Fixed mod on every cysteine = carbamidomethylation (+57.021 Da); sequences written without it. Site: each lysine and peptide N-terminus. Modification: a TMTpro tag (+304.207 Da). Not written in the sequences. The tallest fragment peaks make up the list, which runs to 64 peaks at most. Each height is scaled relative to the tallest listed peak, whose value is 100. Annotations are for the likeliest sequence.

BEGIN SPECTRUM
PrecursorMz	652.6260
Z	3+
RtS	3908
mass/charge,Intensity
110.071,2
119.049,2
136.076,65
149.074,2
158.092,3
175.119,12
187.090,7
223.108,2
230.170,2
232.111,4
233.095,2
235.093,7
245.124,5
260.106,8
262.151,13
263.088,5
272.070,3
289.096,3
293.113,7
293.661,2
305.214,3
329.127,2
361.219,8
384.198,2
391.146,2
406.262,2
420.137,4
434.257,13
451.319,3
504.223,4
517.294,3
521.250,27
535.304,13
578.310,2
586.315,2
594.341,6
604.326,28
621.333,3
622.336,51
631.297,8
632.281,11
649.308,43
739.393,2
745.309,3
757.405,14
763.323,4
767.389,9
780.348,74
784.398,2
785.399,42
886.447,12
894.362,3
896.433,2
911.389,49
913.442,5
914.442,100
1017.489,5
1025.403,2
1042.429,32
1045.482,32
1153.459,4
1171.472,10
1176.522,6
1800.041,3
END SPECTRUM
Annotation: 175.119 (y1) | 262.151 (y2) | 361.219 (y3) | 521.250 (y4) | 649.308 (y5) | 780.348 (y6) | 911.389 (y7) | 1042.429 (y8) | 1171.472 (y9) | 434.257 (b1) | 535.304 (b2) | 622.336 (b3) | 785.399 (b4) | 914.442 (b5) | 1045.482 (b6) | 1176.522 (b7) | 158.092 (y1-NH3) | 245.124 (y2-NH3) | 504.223 (y4-NH3) | 631.297 (y5-H2O) | 632.281 (y5-NH3) | 763.323 (y6-NH3) | 894.362 (y7-NH3) | 1025.403 (y8-NH3) | 1153.459 (y9-H2O) | 517.294 (b2-H2O) | 604.326 (b3-H2O) | 767.389 (b4-H2O) | 896.433 (b5-H2O) | 406.262 (a1) | 594.341 (a3) | 757.405 (a4) | 886.447 (a5) | 1017.489 (a6) | 232.111 (internal-MQ-CO) | 235.093 (internal-MM-CO) | 260.106 (internal-MQ) | 263.088 (internal-MM) | 289.096 (internal-QC) | 293.113 (internal-YE) | 391.146 (internal-MMQ) | 420.137 (internal-MQC) | 136.076 (imm Y) | 305.214 (cleaved tag)
Ranked matches:
- ETSYEMMMQCVSR [very strong]
Monoisotopic mass: 1954.8582 Da | Intensity explained: 93% | Species: Rattus norvegicus | Neutral mass: 1954.856 Da | Residues whose order the peaks leave open: none

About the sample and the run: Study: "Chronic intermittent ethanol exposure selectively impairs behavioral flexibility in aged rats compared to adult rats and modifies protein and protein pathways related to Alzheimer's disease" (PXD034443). The sample analysed here came from Rattus norvegicus. The sample: material: hippocampus; time: young adult (8 weeks old at start); tmt mix: ethanol gavage and water gavage rats; fraction: 20. Peptides were produced with trypsin as the protease. Run on Q Exactive HF.